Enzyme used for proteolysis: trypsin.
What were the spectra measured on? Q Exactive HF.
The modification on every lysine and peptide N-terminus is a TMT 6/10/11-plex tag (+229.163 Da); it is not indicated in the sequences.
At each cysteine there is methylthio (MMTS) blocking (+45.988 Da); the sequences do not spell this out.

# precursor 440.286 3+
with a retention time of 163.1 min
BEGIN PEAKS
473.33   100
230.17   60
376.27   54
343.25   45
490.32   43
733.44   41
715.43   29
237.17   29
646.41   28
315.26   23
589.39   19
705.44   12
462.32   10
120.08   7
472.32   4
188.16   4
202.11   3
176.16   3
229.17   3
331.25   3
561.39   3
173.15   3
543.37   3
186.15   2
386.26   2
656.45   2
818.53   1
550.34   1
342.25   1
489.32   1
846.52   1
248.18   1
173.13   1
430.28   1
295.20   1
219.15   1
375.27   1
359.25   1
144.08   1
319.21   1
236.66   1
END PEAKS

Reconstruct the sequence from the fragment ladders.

Converting the precursor at m/z 440.286 (3+) to neutral mass gives 1317.836 Da.

b ladder (N-terminus first), start = proton (1.007):
b1 343.25: +342.24 = L/I with the terminal +229.16
b2 490.32: +147.07 = F
b3 589.39: +99.07 = V
b4 646.41: +57.02 = G
b5 733.44: +87.03 = S
b6 846.52: +113.08 = L/I
Subtract the last b ion from the whole peptide (MH+, less water): 454.31 = a gap that fits K(+229.16) + P (order open)

What the steps support is LFVGSL<gap 454.31>; they leave the rest open. L = Leu or Ile.

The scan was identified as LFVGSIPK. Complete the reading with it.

454.31 Da is PK(+229.16), whose residues add up to 454.311.
Calculated mass 1317.843 Da; observed 1317.836 Da.

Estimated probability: 0.99
Fragment annotation: 473.33 y2 | 230.17 intact tag | 376.27 y1 | 343.25 b1 | 490.32 b2 | 733.44 b5 | 715.43 b5-H2O | 237.17 y2^2+ | 646.41 b4 | 315.26 a1 | 589.39 b3 | 705.44 a5 | 462.32 a2 | 120.08 imm(F) | 561.39 a3 | 818.53 a6 | 846.52 b6 | 359.25 y1-NH3